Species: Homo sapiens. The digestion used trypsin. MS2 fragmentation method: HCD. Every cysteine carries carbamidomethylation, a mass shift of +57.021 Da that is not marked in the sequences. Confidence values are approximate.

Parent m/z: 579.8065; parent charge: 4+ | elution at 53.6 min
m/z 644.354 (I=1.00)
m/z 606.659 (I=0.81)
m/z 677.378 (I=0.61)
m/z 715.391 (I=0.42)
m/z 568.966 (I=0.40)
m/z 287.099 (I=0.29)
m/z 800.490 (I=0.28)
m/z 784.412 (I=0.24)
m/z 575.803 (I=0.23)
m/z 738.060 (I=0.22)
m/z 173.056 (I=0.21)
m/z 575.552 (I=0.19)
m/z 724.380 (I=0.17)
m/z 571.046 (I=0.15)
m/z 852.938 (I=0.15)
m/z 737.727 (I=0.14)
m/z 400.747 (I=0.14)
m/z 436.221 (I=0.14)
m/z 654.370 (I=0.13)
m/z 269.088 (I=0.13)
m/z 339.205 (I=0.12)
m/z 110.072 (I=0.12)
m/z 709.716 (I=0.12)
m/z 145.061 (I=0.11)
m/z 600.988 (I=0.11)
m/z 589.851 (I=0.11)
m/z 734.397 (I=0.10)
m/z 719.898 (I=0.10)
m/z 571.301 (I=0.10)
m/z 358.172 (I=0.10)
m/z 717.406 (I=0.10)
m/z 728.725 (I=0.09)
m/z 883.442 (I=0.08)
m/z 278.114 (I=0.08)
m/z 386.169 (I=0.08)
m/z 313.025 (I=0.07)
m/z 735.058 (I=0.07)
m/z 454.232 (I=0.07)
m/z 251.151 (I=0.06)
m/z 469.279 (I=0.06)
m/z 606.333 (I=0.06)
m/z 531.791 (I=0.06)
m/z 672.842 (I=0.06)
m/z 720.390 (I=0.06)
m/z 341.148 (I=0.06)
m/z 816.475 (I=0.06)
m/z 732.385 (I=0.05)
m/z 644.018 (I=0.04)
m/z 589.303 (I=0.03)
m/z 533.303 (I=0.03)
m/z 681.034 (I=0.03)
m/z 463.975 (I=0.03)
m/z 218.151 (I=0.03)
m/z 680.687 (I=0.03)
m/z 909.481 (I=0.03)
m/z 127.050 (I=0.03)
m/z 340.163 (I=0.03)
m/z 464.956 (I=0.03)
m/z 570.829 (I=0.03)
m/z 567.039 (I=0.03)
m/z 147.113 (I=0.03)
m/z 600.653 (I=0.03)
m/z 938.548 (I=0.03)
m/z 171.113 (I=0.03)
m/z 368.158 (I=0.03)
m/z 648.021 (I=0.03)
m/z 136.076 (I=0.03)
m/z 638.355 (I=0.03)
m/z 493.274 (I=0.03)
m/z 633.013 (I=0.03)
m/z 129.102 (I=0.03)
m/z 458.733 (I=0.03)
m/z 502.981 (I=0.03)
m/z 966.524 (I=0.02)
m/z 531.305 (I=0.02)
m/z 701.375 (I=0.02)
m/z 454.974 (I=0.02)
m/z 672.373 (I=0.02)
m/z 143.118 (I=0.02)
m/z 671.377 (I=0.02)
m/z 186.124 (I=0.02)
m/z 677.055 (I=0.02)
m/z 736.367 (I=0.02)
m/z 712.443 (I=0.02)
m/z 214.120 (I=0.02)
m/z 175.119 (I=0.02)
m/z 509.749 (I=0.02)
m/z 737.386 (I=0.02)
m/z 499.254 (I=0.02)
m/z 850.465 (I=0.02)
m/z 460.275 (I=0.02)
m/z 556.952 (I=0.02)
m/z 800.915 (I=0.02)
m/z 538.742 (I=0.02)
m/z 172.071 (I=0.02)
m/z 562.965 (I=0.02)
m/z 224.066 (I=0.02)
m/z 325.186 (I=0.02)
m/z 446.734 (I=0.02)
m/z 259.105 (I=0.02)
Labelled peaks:
147.113: y_1
218.151: y_2
800.490: y_8
400.747: y_8^2
469.279: y_9^2
533.303: y_10^2
589.851: y_11^2
654.370: y_12^2
719.898: y_13^2
784.412: y_14^2
852.938: y_15^2
568.966: y_15^3
909.481: y_16^2
606.659: y_16^3
644.354: y_17^3
677.378: y_18^3
715.391: y_19^3
734.397: y_20^3
173.056: b_2
287.099: b_3
386.169: b_4
499.254: b_5
129.102: y_1-18
460.275: y_9-18^2
269.088: b_3-18
368.158: b_4-18
145.061: a_2
259.105: a_3
358.172: a_4
575.552: parent-17^4
172.071: internal-GN
186.124: internal-NV-28
214.120: internal-NV
251.151: internal-LH
110.072: Imm-H
575.803: parent-17^4 iso1
Sequence: DGNVLLHEMQ[+0.9840]IQHPTASLIAK (confidence 95%)
Mods: deamidation on Q10
Chemical formula: C101H166N28O32S
Monoisotopic mass: 2315.1944 Da
Precursor mass error: +1.1 ppm
Explained intensity: 66%
Precursor neutral mass: 2315.197 Da